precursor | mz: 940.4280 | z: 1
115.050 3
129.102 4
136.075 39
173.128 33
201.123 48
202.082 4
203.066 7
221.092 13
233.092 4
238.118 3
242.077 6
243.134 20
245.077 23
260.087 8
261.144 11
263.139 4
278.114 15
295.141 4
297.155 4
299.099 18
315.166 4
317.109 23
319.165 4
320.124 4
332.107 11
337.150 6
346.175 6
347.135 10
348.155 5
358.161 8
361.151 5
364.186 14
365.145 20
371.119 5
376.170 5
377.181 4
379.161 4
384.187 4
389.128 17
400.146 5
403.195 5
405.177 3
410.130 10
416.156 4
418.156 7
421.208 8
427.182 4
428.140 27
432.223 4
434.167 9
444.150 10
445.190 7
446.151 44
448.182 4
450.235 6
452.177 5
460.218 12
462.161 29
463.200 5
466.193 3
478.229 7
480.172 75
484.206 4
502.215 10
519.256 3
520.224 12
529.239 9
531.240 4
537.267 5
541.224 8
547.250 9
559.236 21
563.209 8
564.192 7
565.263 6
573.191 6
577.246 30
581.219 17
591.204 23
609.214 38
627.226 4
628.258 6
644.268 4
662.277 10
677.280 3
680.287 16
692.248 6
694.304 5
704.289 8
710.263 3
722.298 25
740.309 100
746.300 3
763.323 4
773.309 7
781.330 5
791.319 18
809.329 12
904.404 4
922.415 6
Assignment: TVYGGSDEL [very strong]
Molecular formula: C40H61N9O17
Theoretical neutral mass: 939.4185 Da
Explained intensity: 52%
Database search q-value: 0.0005
Source protein: Transcription elongation factor SPT5 (SUPT5H, O00267)
Neutral mass: 939.421 Da
Stretches of unproven order: T1-V2
Peaks accounted for: 261.144 (y2) | 376.170 (y3) | 463.200 (y4) | 520.224 (y5) | 577.246 (y6) | 740.309 (y7) | 201.123 (b2) | 364.186 (b3) | 421.208 (b4) | 478.229 (b5) | 565.263 (b6) | 680.287 (b7) | 809.329 (b8) | 243.134 (y2-H2O) | 358.161 (y3-H2O) | 445.190 (y4-H2O) | 502.215 (y5-H2O) | 559.236 (y6-H2O) | 722.298 (y7-H2O) | 403.195 (b4-H2O) | 460.218 (b5-H2O) | 547.250 (b6-H2O) | 662.277 (b7-H2O) | 791.319 (b8-H2O) | 173.128 (a2) | 450.235 (a5) | 537.267 (a6) | 781.330 (a8) | 922.415 (precursor-H2O) | 202.082 (int GGS) | 242.077 (int GSD-H2O) | 260.087 (int GSD) | 278.114 (int YGG) | 317.109 (int GGSD) | 332.107 (int SDE) | 365.145 (int YGGS) | 377.181 (int VYGG) | 389.128 (int GSDE) | 136.075 (imm Y)

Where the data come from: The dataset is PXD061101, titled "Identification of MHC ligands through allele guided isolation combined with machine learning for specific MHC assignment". This one is from Homo sapiens. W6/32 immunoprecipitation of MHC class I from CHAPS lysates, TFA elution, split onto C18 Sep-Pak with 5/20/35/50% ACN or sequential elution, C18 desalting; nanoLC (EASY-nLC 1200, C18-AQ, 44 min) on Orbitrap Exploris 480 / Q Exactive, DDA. Sample details: strain: LP-1; material: cell line MHC class I immunopeptides; extract: 35% acetonitrile C18 elution. Note that the peptides were measured with no protease digestion. Peptide fragmentation: HCD.